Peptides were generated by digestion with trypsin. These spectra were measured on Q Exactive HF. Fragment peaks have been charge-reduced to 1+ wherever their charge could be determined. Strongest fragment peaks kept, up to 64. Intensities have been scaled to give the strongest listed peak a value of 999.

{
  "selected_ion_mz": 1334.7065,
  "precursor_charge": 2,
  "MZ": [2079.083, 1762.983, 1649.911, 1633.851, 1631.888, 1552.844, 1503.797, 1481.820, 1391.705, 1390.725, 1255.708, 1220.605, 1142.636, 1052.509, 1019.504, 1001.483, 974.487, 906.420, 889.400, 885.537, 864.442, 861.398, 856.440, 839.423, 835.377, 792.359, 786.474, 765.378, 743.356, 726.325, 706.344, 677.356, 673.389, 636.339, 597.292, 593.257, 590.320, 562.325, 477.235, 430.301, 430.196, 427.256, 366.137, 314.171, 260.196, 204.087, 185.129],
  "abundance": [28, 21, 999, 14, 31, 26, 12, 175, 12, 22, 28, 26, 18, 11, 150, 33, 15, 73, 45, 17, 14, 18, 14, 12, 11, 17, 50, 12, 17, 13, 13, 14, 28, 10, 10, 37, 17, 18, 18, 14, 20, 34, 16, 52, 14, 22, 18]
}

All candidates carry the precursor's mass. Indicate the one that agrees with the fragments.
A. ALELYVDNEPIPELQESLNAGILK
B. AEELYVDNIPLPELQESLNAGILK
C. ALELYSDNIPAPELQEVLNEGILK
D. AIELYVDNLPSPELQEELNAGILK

Candidate C. Matching b and y ions: 7 for A, 2 for B, 19 for C and 7 for D.

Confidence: almost certain, 99%
Peak identities: [(260.196, "y2"), (430.301, "y4"), (673.389, "y6"), (786.474, "y7"), (885.537, "y8"), (1142.636, "y10"), (1255.708, "y11"), (1481.820, "y13"), (1552.844, "y14"), (1649.911, "y15"), (1762.983, "y16"), (2079.083, "y19"), (185.129, "b2"), (314.171, "b3"), (427.256, "b4"), (590.320, "b5"), (677.356, "b6"), (906.420, "b8"), (1019.504, "b9"), (1631.888, "y15-H2O"), (889.400, "b8-NH3"), (1001.483, "b9-H2O"), (562.325, "a5"), (430.196, "int SDNI"), (597.292, "int PELQE"), (636.339, "int PAPELQ")]